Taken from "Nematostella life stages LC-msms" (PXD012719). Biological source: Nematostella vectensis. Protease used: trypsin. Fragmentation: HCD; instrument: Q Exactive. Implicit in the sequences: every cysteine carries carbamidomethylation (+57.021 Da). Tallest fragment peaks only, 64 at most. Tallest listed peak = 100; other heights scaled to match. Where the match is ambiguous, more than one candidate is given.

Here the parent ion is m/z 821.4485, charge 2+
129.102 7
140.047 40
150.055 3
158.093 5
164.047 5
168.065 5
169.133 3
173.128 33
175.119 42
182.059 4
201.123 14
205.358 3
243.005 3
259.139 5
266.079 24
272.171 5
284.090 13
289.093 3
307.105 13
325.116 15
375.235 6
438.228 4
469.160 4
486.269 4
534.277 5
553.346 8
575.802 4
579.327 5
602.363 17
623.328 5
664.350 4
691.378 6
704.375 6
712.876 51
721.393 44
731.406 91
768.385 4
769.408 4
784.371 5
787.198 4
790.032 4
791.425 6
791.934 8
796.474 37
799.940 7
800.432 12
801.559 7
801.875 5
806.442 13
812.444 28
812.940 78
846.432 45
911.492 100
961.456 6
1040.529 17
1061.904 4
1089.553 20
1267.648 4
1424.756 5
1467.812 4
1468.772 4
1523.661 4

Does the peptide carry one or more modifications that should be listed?
The answer is no.

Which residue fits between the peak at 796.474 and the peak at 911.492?
The match is aspartate (D): gap 115.018, residue mass 115.027.

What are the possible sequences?
SIPVRKDDEVQVTR
Assignment confidence: 0.99

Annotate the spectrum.
175.119 = y1, 375.235 = y3, 602.363 = y5, 731.406 = y6, 846.432 = y7, 961.456 = y8, 1089.553 = y9, 623.328 = y10++, 721.393 = y12++, 201.123 = b2, 553.346 = b5, 796.474 = b7, 911.492 = b8, 1040.529 = b9, 1267.648 = b11, 158.093 = y1-NH3, 259.139 = y2-NH3, 486.269 = y4-NH3, 664.350 = y11-NH3++, 1424.756 = y12-NH3, 712.876 = y12-NH3++, 173.128 = a2, 812.444 = precursor-H2O++, 812.940 = precursor-NH3++